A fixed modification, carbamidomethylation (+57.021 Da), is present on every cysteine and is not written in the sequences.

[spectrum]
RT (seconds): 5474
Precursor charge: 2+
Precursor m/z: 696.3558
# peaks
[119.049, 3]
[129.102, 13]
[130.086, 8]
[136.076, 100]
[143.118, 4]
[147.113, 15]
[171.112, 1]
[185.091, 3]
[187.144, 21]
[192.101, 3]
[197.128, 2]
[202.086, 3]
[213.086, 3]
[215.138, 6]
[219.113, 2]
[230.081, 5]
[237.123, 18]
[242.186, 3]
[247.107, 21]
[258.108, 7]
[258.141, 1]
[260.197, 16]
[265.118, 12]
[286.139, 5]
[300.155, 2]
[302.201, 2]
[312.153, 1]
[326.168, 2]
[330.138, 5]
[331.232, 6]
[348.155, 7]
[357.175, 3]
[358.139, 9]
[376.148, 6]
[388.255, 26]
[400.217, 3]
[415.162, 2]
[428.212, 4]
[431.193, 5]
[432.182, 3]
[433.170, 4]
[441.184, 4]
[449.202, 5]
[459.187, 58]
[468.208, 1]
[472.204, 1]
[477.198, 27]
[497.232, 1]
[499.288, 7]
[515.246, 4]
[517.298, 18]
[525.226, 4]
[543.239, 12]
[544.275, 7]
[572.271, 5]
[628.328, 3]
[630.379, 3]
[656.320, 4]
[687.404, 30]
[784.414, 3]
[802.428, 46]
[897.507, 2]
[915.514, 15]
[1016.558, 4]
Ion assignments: 147.113 y1 +K; 260.197 y2 +L; 331.232 y3 +A; 388.255 y4 +G; 517.298 y5 +E; 630.379 y6 +I; 687.404 y7 +G; 802.428 y8 +D; 915.514 y9 +L; 1016.558 y10 +T; 213.086 b2 +[-17.0265]-QT; 376.148 b3 +Y; 477.198 b4 +T; 129.102 y1-H2O; 130.086 y1-NH3; 242.186 y2-H2O; 499.288 y5-H2O; 784.414 y8-H2O; 897.507 y9-H2O; 358.139 b3-H2O; 459.187 b4-H2O; 572.271 b5-H2O; 185.091 a2; 348.155 a3; 449.202 a4; 143.118 int(GI-CO); 171.112 int(GI); 187.144 int(TL-CO); 197.128 int(TL-H2O); 215.138 int(TL); 237.123 int(TY-CO); 247.107 int(TY-H2O); 258.108 int(EGA); 265.118 int(TY); 286.139 int(LDG); 300.155 int(GIE); 357.175 int(GIEG); 136.076 imm. Y
Interpretation: [-17.0265]-QTYTLDGIEGALK (secure, 99%)
Error: -0.7 ppm | Order not shown by the fragments: Q1-T2

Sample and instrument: The sample under study is from Phaeodactylum tricornutum. Experimental condition: strain: Pt1 CCMP2561; material: cells; time: 7 days. Digestion enzyme: trypsin. These are HCD spectra acquired on Q Exactive HF.